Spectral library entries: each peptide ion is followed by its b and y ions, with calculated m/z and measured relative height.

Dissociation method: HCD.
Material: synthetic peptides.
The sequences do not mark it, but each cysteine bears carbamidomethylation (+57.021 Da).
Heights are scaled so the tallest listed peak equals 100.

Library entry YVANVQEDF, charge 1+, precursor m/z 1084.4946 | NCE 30
166.086  26 "y1"
263.139  100 "b2"
281.113  23 "y2"
334.176  33 "b3"
448.219  91 "b4"
538.214  28 "y4"
547.287  80 "b5"

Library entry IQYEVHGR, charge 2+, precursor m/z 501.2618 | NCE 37
175.119  11 "y1"
232.140  16 "y2"
234.638  3 "y4++"
242.150  25 "b2"
369.199  24 "y3"
380.690  3 "y6++"
405.213  2 "b3"
468.268  31 "y4"
597.310  31 "y5"
760.374  100 "y6"
888.432  17 "y7"

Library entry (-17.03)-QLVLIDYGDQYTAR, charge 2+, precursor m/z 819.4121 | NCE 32
175.119  16 "y1"
225.123  1 "b2"
246.156  6 "y2"
324.192  54 "b3"
347.204  7 "y3"
437.276  43 "b4"
487.222  2 "y8++"
510.267  7 "y4"
550.360  6 "b5"
638.326  22 "y5"
665.387  2 "b6"
753.353  6 "y6"
810.374  35 "y7"
973.437  42 "y8"
1088.464  100 "y9"
1201.548  26 "y10"
1314.632  5 "y11"

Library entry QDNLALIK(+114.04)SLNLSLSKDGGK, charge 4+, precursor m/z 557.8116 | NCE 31
147.113  11 "y1"
204.134  6 "y2"
244.093  8 "b2"
261.156  29 "y3"
296.158  7 "y6++"
352.701  9 "y7++"
358.136  10 "b3"
376.183  20 "y4"
396.217  14 "y8++"
452.759  12 "y9++"
471.220  12 "b4"
487.607  28 "y13+++"
504.278  12 "y5"
509.780  33 "y10++"
525.302  40 "y14+++"
542.257  28 "b5"
562.996  9 "y15+++"
566.322  15 "y11++"
586.676  7 "y16+++"
591.310  65 "y6"
609.838  79 "y12++"
655.341  28 "b6"
662.385  5 "y18+++"
704.394  54 "y7"
730.907  100 "y13++"
768.425  12 "b7"
787.449  43 "y14++"
791.426  85 "y8"
843.991  13 "y15++"
879.510  13 "y16++"
904.510  22 "y9"
1018.553  29 "y10"
1131.637  8 "y11"
1218.669  15 "y12"

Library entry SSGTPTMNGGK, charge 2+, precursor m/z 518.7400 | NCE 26
147.113  2 "y1"
175.071  17 "b2"
204.134  1 "y2"
232.093  5 "b3"
261.156  1 "y3"
333.140  31 "b4"
352.673  24 "y7++"
375.199  2 "y4"
403.197  4 "y8++"
506.239  2 "y5"
607.287  2 "y6"
704.340  100 "y7"
805.387  4 "y8"
862.409  20 "y9"

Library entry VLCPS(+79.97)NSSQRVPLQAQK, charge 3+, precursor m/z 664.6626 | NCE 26
147.113  3 "y1"
213.160  34 "b2"
275.171  1 "y2"
346.208  3 "y3"
373.190  62 "b3"
577.836  3 "y10++"
621.352  4 "y11++"
678.373  7 "y12++"
684.404  14 "y6"
810.399  100 "y14++"
890.414  70 "y15++"
946.956  10 "y16++"

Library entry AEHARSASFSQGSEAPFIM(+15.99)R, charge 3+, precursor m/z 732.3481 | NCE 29
175.119  9 "y1"
201.087  9 "b2"
322.154  9 "y2"
338.146  13 "b3"
340.183  26 "y5++"
405.696  13 "b8++"
435.238  4 "y3"
479.230  22 "b9++"
522.747  22 "b10++"
582.307  9 "y4"
586.776  30 "b11++"
615.286  30 "b12++"
658.803  26 "b13++"
679.360  100 "y5"
723.324  57 "b14++"
750.397  43 "y6"
758.842  26 "b15++"
807.369  4 "b16++"
810.385  17 "b8"
879.439  22 "y7"
929.449  13 "y17++"
957.454  30 "b9"
966.471  30 "y8"
997.979  4 "y18++"
1023.493  48 "y9"
1044.486  22 "b10"
1151.551  9 "y10"
1172.544  13 "b11"
1229.566  9 "b12"
1238.583  9 "y11"

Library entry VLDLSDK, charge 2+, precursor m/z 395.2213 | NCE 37
147.113  62 "y1"
213.160  12 "b2"
262.140  70 "y2"
328.187  3 "b3"
349.172  100 "y3"
462.256  44 "y4"
577.283  50 "y5"
690.367  20 "y6"

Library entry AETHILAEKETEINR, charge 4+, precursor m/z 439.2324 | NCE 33
175.119  37 "y1"
201.087  22 "b2"
289.162  29 "y2"
333.184  4 "b6++"
402.246  42 "y3"
439.194  14 "b4"
439.245  32 "y11+++"
445.241  29 "y7++"
484.932  19 "y12+++"
509.762  13 "y8++"
518.614  8 "y13+++"
527.270  26 "b14+++"
531.289  39 "y4"
545.280  32 "y9++"
552.278  14 "b5"
561.628  4 "y14+++"
601.822  48 "y10++"
632.336  100 "y5"
658.364  33 "y11++"
726.894  7 "y12++"
761.379  79 "y6"
777.418  12 "y13++"
889.474  21 "y7"
1018.516  11 "y8"
1089.553  13 "y9"

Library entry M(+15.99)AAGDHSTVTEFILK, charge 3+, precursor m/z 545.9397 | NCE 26
147.113  13 "y1"
219.080  31 "b2"
260.197  16 "y2"
290.117  10 "b3"
300.116  12 "b6++"
343.632  9 "b7++"
373.281  4 "y3"
375.723  6 "y6++"
394.156  7 "b8++"
425.258  2 "y7++"
443.690  2 "b9++"
462.165  3 "b5"
494.214  1 "b10++"
520.349  13 "y4"
558.735  5 "b11++"
587.827  9 "y10++"
599.224  3 "b6"
632.269  3 "b12++"
645.340  3 "y11++"
649.392  12 "y5"
673.851  35 "y12++"
686.256  2 "b7"
688.811  1 "b13++"
709.370  100 "y13++"
744.888  40 "y14++"
750.440  43 "y6"
787.304  3 "b8"
849.508  18 "y7"
886.372  2 "b9"
950.556  18 "y8"
1037.588  12 "y9"
1116.463  3 "b11"
1263.531  2 "b12"

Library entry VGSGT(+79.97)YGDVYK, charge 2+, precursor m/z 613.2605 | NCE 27
147.113  38 "y1"
157.097  67 "b2"
244.129  23 "b3"
301.151  9 "b4"
310.176  46 "y2"
372.682  3 "y6++"
409.245  33 "y3"
524.271  7 "y4"
535.216  54 "y9++"
563.726  63 "y10++"
581.293  100 "y5"
744.356  89 "y6"
817.276  11 "b8"
925.370  10 "y7"
982.392  28 "y8"
1069.424  43 "y9"
1126.445  89 "y10"

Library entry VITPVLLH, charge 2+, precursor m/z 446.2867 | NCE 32
156.077  100 "y1"
213.160  93 "b2"
269.161  67 "y2"
289.687  65 "y5++"
314.207  14 "b3"
340.211  16 "y6++"
382.245  41 "y3"
411.260  48 "b4"
481.313  23 "y4"
578.366  60 "y5"
679.414  56 "y6"
792.498  4 "y7"

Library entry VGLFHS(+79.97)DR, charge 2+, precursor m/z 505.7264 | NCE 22
157.097  9 "b2"
175.119  23 "y1"
270.181  31 "b3"
290.146  24 "y2"
297.605  7 "y4++"
371.139  41 "y5++"
417.250  8 "b4"
427.681  45 "y6++"
456.192  100 "y7++"
554.309  23 "b5"
594.203  26 "y4"
741.272  37 "y5"
836.334  9 "b7"
854.356  8 "y6"
911.377  12 "y7"